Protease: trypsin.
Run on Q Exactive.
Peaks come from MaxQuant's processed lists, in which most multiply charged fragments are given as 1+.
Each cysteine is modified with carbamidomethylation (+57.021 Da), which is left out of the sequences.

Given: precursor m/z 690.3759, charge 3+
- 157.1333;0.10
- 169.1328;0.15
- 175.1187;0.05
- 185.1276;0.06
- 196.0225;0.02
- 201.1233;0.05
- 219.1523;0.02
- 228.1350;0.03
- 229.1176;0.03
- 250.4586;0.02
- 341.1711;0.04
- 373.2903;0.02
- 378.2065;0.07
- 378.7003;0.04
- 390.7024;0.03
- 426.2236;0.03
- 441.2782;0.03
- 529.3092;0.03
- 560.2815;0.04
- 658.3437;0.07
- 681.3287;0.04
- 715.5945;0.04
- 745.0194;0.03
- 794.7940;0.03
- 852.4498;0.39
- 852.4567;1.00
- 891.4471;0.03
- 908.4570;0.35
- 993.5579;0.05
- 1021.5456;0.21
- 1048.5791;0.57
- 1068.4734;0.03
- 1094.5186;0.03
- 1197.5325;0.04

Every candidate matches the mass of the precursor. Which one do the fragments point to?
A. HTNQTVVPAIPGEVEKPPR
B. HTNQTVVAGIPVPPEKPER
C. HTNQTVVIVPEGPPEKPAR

Best fit: B
b and y ions that find a matching peak: 4 for A, 12 for B and 4 for C.

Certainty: secure, 99%
Ions assigned:
175.1187  y1
529.3092  y4
658.3437  y5
378.2065  y6^2
852.4567  y7
1048.5791  y9
681.3287  b6
341.1711  b6^2
390.7024  b7^2
426.2236  b8^2
908.4570  b9
1021.5456  b10
201.1233  internal TV
228.1350  internal VAG